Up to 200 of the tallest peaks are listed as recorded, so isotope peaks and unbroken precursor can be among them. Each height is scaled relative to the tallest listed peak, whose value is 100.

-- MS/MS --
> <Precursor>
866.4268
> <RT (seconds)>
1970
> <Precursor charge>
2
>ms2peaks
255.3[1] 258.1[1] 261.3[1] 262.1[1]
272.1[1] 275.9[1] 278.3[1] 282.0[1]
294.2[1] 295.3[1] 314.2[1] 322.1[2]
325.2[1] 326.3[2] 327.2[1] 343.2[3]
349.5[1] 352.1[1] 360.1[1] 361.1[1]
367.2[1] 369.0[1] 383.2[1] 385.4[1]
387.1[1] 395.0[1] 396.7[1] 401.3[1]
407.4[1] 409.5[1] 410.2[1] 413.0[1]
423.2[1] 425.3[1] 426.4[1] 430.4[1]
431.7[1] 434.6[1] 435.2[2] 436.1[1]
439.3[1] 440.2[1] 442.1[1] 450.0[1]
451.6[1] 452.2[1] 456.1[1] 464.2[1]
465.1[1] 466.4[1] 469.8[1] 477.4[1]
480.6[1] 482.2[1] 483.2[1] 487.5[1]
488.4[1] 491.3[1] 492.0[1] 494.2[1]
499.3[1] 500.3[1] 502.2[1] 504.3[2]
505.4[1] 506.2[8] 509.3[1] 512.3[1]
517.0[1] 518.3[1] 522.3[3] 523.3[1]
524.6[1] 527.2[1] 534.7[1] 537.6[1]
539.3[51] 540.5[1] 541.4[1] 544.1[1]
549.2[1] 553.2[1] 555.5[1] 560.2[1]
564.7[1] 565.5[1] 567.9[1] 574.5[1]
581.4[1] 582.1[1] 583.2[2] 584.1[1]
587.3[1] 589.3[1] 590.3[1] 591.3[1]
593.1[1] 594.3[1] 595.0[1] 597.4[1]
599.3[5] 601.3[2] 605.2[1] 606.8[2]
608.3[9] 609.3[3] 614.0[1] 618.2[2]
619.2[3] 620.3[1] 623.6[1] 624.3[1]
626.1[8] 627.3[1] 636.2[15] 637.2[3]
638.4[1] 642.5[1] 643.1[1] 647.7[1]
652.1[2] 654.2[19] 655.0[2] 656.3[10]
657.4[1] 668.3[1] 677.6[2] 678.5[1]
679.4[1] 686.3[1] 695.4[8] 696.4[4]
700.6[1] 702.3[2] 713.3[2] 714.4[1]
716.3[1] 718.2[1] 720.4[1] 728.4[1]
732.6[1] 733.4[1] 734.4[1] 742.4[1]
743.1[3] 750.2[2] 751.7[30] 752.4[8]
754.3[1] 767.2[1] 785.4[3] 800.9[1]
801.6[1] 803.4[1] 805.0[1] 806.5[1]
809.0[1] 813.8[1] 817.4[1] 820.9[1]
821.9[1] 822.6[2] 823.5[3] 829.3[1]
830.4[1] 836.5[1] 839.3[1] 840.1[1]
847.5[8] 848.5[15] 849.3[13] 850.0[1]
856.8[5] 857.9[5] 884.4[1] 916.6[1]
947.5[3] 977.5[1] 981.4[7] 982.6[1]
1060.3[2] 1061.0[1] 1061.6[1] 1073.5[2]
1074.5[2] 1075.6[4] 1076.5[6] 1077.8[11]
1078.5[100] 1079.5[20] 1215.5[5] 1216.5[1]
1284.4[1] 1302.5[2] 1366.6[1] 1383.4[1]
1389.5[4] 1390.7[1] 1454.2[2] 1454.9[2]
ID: NDISSHPPVEGSYAPR[Label:13C(6)] - 0.99
Modifications: a heavy SILAC label on R16
Chemical formula: C68[13C]6H112N22O26
Error: +4.1 ppm
Backbone bonds with an ion: 8 of 15
Species: Mus musculus
Precursor neutral mass: 1730.839 Da
Matched peaks: 1078.5 [y10+]; 751.7 [y14++ or b7+]; 1079.5 [y10+ M+1]; 654.2 [b6+]; 636.2 [b6-H2O+]; 848.5 [b8+]; 656.3 [y6+]; 608.3 [y11++]; 695.4 [y13++]; 626.1 [a6+]; 981.4 [y9+]; 1076.5 [b10+]; 1215.5 [y11+]; 599.3 [y5+]; 1389.5 [y13+]; 785.4 [y7+]; 343.2 [b3+]; 947.5 [b9+]; 655.0 [b6+ M+1]; 982.6 [y9+ M+1]; 657.4 [y6+ M+1]; 1390.7 [y13+ M+1]; 1216.5 [y11+ M+1]

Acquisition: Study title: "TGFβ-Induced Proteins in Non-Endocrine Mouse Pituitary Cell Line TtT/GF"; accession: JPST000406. The specimen is from Mus musculus. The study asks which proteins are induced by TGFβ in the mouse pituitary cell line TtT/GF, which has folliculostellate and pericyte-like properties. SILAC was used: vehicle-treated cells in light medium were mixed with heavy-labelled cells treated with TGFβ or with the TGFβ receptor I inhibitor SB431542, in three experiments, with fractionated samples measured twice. Recorded for this sample: strain: TtT/GF; material: cultured cells; silac mix: vehicle (light) and SB431542 TGFβ receptor I inhibitor (heavy); fraction: fraction 8. Digested with trypsin. Instrument of acquisition: LTQ Orbitrap. Fragment masses are of low resolution, good to about 0.5 m/z.